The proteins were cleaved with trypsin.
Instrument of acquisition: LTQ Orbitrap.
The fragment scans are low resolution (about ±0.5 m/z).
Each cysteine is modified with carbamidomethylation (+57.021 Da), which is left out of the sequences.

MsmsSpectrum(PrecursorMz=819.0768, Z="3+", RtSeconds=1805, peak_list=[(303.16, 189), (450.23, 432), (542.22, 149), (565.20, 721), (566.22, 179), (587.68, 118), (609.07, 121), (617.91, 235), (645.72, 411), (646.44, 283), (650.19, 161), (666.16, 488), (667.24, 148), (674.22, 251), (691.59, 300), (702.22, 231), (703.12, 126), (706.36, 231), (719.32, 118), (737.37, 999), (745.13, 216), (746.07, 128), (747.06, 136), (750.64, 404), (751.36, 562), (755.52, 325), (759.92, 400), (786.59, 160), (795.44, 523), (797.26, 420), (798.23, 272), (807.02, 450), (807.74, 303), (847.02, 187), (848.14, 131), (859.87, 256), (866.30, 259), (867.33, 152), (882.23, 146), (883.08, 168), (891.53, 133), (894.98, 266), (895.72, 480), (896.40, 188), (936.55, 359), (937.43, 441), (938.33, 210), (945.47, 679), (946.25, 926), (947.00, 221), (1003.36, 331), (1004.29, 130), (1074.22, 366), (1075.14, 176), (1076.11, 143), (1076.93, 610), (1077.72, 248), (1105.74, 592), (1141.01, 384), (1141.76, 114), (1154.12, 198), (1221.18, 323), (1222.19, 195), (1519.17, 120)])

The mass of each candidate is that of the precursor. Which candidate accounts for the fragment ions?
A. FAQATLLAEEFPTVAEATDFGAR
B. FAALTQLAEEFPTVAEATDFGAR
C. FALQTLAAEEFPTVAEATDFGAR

Select C (FALQTLAAEEFPTVAEATDFGAR). Matched fragment ions of the b and y series: 16 for A, 16 for B and 18 for C.

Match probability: 99%
Fragment annotation: 303.16 is y(3)+ +GAR, 450.23 is y(4)+ +F, 565.20 is y(5)+ +D, 666.16 is y(6)+ +T, 737.37 is y(7)+ +A, 866.30 is y(8)+ +E, 937.43 is y(9)+ +A, 617.91 is y(12)++ +PTV, 691.59 is y(13)++ +F, 891.53 is y(17)++, 674.22 is b(6)+, 945.47 is b(9)+ +AAE, 759.92 is b(14)++, 795.44 is b(15)++ +A, 859.87 is b(16)++ +E, 895.72 is b(17)++ +A, 946.25 is b(18)++ +T, 1003.36 is b(19)++ +D, 1076.93 is b(20)++ +F, 1105.74 is b(21)++ +G, 1141.01 is b(22)++ +A, 719.32 is y(7)-H2O+, 847.02 is y(16)-H2O++, 786.59 is b(15)-H2O++, 566.22 is y(5)+ M+1, 667.24 is y(6)+ M+1, 867.33 is y(8)+ M+1, 938.33 is y(9)+ M+1